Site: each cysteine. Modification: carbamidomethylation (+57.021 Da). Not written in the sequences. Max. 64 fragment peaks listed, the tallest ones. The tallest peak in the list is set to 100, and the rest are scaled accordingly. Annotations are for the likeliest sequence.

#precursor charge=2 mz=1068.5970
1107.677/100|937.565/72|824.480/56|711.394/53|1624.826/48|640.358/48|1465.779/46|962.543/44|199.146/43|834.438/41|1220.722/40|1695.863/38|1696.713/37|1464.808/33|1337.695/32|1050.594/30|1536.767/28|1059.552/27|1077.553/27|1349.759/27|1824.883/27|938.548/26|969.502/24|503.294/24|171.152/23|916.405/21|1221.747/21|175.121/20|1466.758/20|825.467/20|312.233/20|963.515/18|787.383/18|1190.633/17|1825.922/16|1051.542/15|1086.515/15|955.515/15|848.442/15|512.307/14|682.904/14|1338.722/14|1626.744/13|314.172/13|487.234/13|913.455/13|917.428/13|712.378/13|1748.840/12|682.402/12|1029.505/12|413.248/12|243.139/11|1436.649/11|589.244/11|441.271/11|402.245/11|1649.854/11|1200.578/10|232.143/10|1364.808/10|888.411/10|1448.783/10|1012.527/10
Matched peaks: y1+ 175.121 | y3+ 402.245 | y4+ 503.294 | y5+ 640.358 | y6+ 711.394 | y7+ 824.480 | y8+ 937.565 | y10+ 1107.677 | y13+ 1464.808 | y14+ 1624.826 | y15+ 1695.863 | y15++ 848.442 | y17++ 969.502 | b2+ 199.146 | b3+ 312.233 | b4+ 441.271 | b5+ 512.307 | b8+ 916.405 | b9+ 1029.505 | b10+ 1086.515 | a2+ 171.152 | a8+ 888.411 | precursor-H2O++ 1059.552 | internal IEA 314.172
Match: VVIEACDELGIILAHTNLR [near certain, 99%]
PTMs: only the fixed ones | Calculated monoisotopic mass: 2135.1409 Da | Precursor mass error: +18.0 ppm | Share of listed intensity explained: 49% | Source protein: Bifunctional purine biosynthesis protein ATIC (ATIC, P31939) | Protein's organism: Homo sapiens | Precursor neutral mass: 2135.179 Da | Stretches of unproven order: D7-E8, N17-L18

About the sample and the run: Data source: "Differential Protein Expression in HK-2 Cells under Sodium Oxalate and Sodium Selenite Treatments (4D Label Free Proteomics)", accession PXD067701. This one is from Homo sapiens. Conditions of this sample: strain: HK-2; material: cells. Protein digestion was performed with trypsin. Measured on Q Exactive (HCD).